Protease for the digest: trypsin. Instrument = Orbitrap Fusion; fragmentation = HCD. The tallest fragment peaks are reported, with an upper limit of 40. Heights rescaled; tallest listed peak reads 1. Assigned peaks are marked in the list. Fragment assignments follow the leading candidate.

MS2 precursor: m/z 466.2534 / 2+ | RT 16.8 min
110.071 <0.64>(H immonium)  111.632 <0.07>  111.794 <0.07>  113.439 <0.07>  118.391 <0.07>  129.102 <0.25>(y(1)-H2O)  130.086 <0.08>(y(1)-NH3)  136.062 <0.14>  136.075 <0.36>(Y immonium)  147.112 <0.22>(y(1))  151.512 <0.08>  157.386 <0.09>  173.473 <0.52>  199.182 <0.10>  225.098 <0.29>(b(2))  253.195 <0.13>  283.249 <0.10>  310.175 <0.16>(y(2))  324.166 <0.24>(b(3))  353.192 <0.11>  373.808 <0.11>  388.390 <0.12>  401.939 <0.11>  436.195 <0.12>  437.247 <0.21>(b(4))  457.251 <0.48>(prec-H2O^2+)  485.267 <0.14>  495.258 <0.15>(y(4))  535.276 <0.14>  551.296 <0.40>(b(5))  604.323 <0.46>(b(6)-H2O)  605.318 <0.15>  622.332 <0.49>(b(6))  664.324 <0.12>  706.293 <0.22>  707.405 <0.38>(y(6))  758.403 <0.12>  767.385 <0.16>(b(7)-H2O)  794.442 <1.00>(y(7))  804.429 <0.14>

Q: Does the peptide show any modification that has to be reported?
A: Nope.

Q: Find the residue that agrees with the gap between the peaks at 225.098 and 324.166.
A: Observed difference: 99.068. Matching residue: valine (V). Residue mass: 99.068.

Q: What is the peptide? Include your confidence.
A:
1. HSVINAYK | very strong

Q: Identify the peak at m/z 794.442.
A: The ion observed at m/z 794.442 is y(7). It represents the last 7 residues (SVINAYK), charge 1+.

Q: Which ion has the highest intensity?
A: It is y(7) at m/z 794.442: the last 7 residues (SVINAYK), charge 1+.

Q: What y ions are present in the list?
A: y1, y2, y4, y6 and y7.